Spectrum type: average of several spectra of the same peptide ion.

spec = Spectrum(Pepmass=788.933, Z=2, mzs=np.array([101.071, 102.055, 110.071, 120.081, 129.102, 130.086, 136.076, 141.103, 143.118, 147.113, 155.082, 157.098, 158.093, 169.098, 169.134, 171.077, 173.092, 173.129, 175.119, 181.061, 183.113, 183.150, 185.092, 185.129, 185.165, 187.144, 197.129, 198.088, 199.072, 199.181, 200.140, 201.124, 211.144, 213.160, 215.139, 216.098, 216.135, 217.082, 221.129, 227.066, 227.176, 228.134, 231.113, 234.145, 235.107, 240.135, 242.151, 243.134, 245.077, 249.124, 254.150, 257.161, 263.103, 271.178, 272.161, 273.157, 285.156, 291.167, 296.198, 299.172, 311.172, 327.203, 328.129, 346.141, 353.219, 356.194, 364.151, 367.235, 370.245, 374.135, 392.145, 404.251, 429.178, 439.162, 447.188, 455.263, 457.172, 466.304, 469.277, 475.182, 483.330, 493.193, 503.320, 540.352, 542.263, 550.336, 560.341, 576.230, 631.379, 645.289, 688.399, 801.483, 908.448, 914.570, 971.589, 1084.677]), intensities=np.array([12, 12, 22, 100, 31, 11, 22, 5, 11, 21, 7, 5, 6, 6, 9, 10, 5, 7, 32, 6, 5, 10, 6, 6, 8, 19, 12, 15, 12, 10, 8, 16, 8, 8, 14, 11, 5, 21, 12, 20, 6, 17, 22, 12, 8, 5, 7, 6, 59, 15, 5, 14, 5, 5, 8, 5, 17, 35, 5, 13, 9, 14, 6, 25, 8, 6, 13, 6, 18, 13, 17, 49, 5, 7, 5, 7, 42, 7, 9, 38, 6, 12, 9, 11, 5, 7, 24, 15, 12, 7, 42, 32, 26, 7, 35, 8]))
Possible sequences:
1. EDFTIGILGAGVLGSK	firm
Molecular formula: C71H117N17O23 | Monoisotopic mass: 1575.8508 Da | Intensity explained: 63% | Bonds covered: 14 of 15
Fragment matches: 102.055 = a1, 120.081 = imm. F, 129.102 = y1-18, 130.086 = y1-17, 147.113 = y1, 157.098 = internal GV, 185.165 = internal VL-28, 187.144 = internal TI-28, 197.129 = internal TI-18, 199.181 = internal IL-28, 213.160 = internal VL, 215.139 = internal TI, 216.135 = y2-18, 217.082 = a2, 221.129 = internal FT-28, 227.066 = b2-18, 227.176 = internal IL, 228.134 = internal AGV, 231.113 = internal FT-18, 234.145 = y2, 235.107 = internal DF-28, 242.151 = internal LGA, 245.077 = b2, 249.124 = internal FT, 254.150 = internal TIG-18, 263.103 = internal DF, 272.161 = internal TIG, 273.157 = y3-18, 285.156 = internal GAGV, 291.167 = y3, 299.172 = internal LGAG, 327.203 = internal GVLG, 364.151 = a3, 374.135 = b3-18, 392.145 = b3, 404.251 = y4, 475.182 = b4-18, 493.193 = b4, 503.320 = y5, 560.341 = y6, 631.379 = y7, 645.289 = b6-18, 688.399 = y8, 801.483 = y9, 914.570 = y10, 971.589 = y11, 1084.677 = y12

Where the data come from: Taxonomy: Escherichia coli. Fragmentation was done with HCD.